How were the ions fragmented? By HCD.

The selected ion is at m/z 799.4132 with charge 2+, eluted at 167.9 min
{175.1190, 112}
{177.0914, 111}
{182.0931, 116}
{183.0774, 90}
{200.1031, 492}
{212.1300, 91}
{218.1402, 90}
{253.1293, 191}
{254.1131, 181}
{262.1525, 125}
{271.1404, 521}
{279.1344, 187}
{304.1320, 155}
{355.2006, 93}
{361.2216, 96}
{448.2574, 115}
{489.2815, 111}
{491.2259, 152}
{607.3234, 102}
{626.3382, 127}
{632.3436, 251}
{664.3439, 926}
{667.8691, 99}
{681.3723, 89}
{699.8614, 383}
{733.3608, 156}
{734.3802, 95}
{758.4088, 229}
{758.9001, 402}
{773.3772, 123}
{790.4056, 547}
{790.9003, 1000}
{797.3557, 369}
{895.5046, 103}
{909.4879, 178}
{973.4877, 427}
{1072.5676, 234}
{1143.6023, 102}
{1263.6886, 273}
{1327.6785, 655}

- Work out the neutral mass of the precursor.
  In daltons, 1596.812, from (m/z − 1.00728) × 2.

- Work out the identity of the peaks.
  175.1190 [y1 +R], 262.1525 [y2 +S], 361.2216 [y3 +V], 489.2815 [y4 +Q], 626.3382 [y5 +H], 773.3772 [y6 +M(+15.99)], 973.4877 [y8 +SI], 1072.5676 [y9 +V], 1143.6023 [y10 +A], 1327.6785 [y12 +PS], 664.3439 [y12++], 699.8614 [y13++ +A], 200.1031 [b2 +QA], 271.1404 [b3 +A], 909.4879 [y8-CH4SO], 1263.6886 [y12-CH4SO], 632.3436 [y12-CH4SO++], 182.0931 [b2-H2O], 183.0774 [b2-NH3], 253.1293 [b3-H2O], 254.1131 [b3-NH3], 607.3234 [b7-H2O], 790.4056 [p-H2O++], 790.9003 [p-NH3++], 355.2006 [int PSAV]

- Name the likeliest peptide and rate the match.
  QAAPSAVSIM(+15.99)HQVSR (secure)

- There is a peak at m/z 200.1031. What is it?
  mz=200.1031; ion=b2; description=the first 2 residues (QA), charge 1+

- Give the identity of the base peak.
  m/z 790.9003 is due to p-NH3++, that is, the whole peptide after loss of ammonia.

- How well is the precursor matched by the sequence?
  Since the calculated m/z is 799.4094, the error works out to +4.8 ppm.

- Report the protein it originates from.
  Ephrin type-B receptor 2 (EPHB2, P29323), residues 433 to 447.